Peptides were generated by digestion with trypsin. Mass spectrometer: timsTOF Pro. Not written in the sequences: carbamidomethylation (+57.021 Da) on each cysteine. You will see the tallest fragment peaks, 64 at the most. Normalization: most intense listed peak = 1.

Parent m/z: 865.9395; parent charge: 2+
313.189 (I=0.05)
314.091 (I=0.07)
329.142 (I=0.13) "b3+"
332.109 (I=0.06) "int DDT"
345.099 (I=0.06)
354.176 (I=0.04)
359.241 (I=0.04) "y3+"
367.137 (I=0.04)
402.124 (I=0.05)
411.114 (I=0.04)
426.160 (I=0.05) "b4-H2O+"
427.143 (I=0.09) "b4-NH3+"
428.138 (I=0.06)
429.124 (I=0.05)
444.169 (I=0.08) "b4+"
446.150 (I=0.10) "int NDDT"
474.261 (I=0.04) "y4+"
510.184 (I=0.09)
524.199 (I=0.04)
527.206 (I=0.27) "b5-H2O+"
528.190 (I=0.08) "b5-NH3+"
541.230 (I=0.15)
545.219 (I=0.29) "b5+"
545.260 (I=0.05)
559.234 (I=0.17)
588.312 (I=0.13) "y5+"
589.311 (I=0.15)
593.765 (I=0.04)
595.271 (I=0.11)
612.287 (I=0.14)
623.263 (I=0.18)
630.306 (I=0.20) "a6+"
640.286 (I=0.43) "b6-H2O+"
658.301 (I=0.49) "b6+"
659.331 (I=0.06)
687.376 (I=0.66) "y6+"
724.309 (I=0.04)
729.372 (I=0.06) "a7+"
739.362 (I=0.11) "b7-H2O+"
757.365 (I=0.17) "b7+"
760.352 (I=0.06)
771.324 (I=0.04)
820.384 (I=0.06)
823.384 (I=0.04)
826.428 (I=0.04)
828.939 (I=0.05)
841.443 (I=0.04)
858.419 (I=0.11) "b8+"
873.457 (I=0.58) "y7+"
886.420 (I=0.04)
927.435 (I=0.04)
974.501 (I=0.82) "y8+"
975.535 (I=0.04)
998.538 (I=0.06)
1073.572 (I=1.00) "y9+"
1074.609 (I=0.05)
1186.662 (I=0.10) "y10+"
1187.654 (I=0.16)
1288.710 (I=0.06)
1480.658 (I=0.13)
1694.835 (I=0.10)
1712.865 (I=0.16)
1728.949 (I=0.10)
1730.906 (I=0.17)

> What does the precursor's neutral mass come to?
In daltons, 1729.864, from (m/z − 1.00728) × 2.

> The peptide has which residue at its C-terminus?
Arginine (R).

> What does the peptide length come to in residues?
Residues: 15.

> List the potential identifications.
VNDDTIVTWVNDALR
How sure: 99%
Close rivals: none in contention

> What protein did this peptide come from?
Plastin-2-like (LOC113052990, A0A6P6KPH2, Carassius auratus), residues 515 to 529.

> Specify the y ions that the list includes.
y3, y4, y5, y6, y7, y8, y9 and y10.

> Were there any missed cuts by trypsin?
Missed sites: 0.